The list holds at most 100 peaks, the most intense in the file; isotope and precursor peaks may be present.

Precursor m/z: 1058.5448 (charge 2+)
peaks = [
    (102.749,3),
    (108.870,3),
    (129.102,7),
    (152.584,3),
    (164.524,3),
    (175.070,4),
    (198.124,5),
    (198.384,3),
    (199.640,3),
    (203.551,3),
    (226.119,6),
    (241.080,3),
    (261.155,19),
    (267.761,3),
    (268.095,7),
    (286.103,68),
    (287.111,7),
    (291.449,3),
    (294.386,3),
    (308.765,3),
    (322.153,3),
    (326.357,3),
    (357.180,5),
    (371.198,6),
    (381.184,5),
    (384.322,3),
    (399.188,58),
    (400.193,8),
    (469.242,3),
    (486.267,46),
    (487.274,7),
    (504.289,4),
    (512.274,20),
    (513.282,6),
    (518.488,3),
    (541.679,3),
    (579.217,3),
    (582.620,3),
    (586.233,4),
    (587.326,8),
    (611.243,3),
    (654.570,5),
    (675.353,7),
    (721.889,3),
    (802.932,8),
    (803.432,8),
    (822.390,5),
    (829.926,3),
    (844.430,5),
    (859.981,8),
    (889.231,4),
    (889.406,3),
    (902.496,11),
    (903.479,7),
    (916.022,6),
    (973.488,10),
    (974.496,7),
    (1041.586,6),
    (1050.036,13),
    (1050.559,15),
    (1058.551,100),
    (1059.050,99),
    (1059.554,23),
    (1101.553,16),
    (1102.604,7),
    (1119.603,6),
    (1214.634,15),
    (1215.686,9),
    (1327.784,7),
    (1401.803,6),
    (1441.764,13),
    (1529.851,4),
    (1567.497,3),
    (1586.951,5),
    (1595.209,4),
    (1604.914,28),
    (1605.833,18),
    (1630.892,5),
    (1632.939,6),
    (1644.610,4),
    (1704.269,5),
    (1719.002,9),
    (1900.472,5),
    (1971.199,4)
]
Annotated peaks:
y2	261.155
y4	486.267
y9	1101.553
y10	1214.634
y12	1441.764
b2	286.103
b3	399.188
b4	512.274
y1-H2O	129.102
y4-NH3	469.242
b2-H2O	268.095
prec-NH3^2	1050.036
prec^2	1058.551
internal-PQ-CO	198.124
internal-PQ	226.119
b3 isotope	400.193
y4 isotope	487.274
b4 isotope	513.282
prec^2 isotope	1059.050
prec^2 2nd isotope	1059.554
Best hit: [Acetyl]-DQLIYNLLKEEQTPQNK
Estimated confidence: 0.99
Modifications: acetylation on the N-terminus
Chemical formula: C93H150N24O32
Theoretical neutral mass: 2115.0848 Da
Precursor error: -4.6 ppm
Organism: Homo sapiens
Measured neutral mass: 2115.075 Da

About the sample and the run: Organism(s): Homo sapiens. Digestion of the proteins employed trypsin. The experiment used HCD for fragmentation.